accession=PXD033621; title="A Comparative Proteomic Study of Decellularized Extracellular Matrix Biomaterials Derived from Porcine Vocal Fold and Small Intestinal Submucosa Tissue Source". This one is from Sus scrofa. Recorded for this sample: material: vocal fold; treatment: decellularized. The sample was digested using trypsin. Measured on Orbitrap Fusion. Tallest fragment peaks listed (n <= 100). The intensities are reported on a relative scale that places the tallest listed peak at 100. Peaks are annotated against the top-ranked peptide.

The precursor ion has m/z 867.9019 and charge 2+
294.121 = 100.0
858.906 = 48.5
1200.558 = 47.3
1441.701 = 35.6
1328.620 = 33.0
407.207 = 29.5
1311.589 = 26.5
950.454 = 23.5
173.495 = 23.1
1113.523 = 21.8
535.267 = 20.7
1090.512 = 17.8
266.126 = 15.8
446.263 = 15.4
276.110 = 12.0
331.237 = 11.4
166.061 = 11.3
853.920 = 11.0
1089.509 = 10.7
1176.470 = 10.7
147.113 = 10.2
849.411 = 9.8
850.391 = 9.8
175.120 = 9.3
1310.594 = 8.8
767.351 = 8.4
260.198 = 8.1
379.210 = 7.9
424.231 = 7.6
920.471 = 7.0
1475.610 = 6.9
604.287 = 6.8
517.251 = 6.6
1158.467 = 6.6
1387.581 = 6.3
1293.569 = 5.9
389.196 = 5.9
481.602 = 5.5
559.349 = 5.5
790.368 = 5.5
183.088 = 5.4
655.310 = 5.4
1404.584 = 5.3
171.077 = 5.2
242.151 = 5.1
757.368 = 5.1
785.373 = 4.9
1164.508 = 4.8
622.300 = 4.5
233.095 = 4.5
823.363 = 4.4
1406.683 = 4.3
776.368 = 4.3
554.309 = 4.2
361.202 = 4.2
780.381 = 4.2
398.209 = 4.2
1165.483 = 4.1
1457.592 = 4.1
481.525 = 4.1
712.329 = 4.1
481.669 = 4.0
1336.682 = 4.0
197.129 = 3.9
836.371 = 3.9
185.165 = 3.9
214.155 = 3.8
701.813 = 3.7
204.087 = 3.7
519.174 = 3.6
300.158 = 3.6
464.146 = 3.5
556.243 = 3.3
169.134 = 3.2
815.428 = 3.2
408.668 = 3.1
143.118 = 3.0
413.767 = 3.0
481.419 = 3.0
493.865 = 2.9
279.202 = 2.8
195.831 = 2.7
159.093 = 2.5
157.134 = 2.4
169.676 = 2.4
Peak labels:
- 147.113: y1
- 260.198: y2
- 331.237: y3
- 446.263: y4
- 559.349: y5
- 849.411: y7
- 950.454: y8
- 1113.523: y9
- 1200.558: y10
- 1328.620: y11
- 1441.701: y12
- 166.061: b1
- 294.121: b2
- 407.207: b3
- 535.267: b4
- 622.300: b5
- 785.373: b6
- 1176.470: b9
- 1404.584: b11
- 1475.610: b12
- 1310.594: y11-H2O
- 1311.589: y11-NH3
- 776.368: y13-H2O++
- 276.110: b2-H2O
- 389.196: b3-H2O
- 517.251: b4-H2O
- 604.287: b5-H2O
- 767.351: b6-H2O
- 1158.467: b9-H2O
- 1457.592: b12-H2O
- 266.126: a2
- 379.210: a3
- 757.368: a6
- 858.906: parent-H2O++
- 214.155: QI-CO internal
- 242.151: QI internal
- 300.158: IDA internal
Possible peptides:
1. [Formyl]-HQIQSYTC[Carboxymethyl]EIDALK [very likely]
Modifications: formylation on the N-terminus and carboxymethylation on C8
Elemental formula: C74H115N19O27S
Error: -2.2 ppm
Backbone bonds with an ion: 12 of 13